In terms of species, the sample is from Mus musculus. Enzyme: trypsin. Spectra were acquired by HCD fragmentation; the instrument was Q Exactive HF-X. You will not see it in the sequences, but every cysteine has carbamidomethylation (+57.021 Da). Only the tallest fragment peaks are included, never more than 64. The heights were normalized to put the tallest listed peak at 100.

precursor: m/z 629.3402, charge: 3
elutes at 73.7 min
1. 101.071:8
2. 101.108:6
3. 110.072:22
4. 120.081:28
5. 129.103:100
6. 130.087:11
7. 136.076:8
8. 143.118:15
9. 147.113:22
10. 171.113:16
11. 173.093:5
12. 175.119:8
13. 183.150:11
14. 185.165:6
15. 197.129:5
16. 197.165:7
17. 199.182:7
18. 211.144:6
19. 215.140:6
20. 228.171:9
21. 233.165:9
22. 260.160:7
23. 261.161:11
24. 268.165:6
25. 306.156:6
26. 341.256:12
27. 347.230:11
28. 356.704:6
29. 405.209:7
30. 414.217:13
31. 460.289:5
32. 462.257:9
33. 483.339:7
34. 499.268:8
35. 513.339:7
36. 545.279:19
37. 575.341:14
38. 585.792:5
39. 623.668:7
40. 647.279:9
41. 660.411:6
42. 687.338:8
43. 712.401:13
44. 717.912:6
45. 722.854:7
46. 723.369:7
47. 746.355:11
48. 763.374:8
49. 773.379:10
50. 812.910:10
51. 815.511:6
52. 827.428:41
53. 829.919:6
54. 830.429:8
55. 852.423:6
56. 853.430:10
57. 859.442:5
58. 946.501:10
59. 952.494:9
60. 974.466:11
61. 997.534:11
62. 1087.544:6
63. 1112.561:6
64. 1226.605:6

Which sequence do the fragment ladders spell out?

Precursor neutral mass is 1884.999 Da (m/z 629.3402, charge state 3+).

y fragments, read from the C-terminus, starting with one water and one proton (19.018):
y1 147.113: +128.095 = K
y3 347.230: +200.117 = a gap that fits L/I + S, or T + V (order open)
y4 462.257: +115.027 = D
y5 575.341: +113.084 = L/I
y6 712.401: +137.060 = H
y7 827.428: +115.027 = a gap consistent with D
y9 997.534: +170.106 = a gap that fits A + V, or G + L/I (order open)
y10 1112.561: +115.027 = D
y11 1226.605: +114.044 = N
Remaining mass between the last y ion and MH+: 659.40 = a stretch that the mass alone does not identify

b series from the N-terminal end, starting value H+ (1.007):
b2 228.171: +227.164 = a gap that fits K + V (order open)
b3 341.256: +113.085 = L/I
b5 513.339: +172.083 = a gap that fits A + T (order open)
b6 660.411: +147.072 = F
b? 946.501: +286.090 = a stretch that the mass alone does not identify

Joining the ladders at b 946.501 and y 997.534: 57.02 = G
Joining the ladders at b 946.501 and y 827.428: 113.08 = L/I

Reading, N- to C-terminus: [227.164]L[172.083]FNDGL[115.027]HLD[200.117]K (unresolved stretches are given as masses). L stands for leucine or isoleucine, which have the same mass.

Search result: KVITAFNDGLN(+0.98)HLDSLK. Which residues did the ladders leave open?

The gap of 227.164 is KV, calculated 227.163.
The gap of 172.083 is TA, calculated 172.085.
The gap of 115.027 is N(+0.98), calculated 115.027.
The gap of 200.117 is SL, calculated 200.116.
The whole peptide comes to 1884.995 Da, against 1884.999 measured.

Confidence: 99%
Peak assignments:
  101.108 a1
  110.072 imm. H
  120.081 imm. F
  129.103 y1-18
  130.087 y1-17
  143.118 internal GL-28
  147.113 y1
  171.113 internal GL
  173.093 internal TA
  197.129 internal IT-18
  211.144 b2-17
  215.140 internal IT
  228.171 b2
  341.256 b3
  347.230 y3
  356.704 y6^2
  405.209 y7-18^2
  414.217 y7^2
  462.257 y4
  499.268 y9^2
  513.339 b5
  575.341 y5
  623.668 prec-17^3
  660.411 b6
  687.338 y12^2
  712.401 y6
  722.854 y13^2
  773.379 y14^2
  827.428 y7
  829.919 y15^2
  830.429 y15^2+i
  946.501 b9
  997.534 y9
  1112.561 y10
  1226.605 y11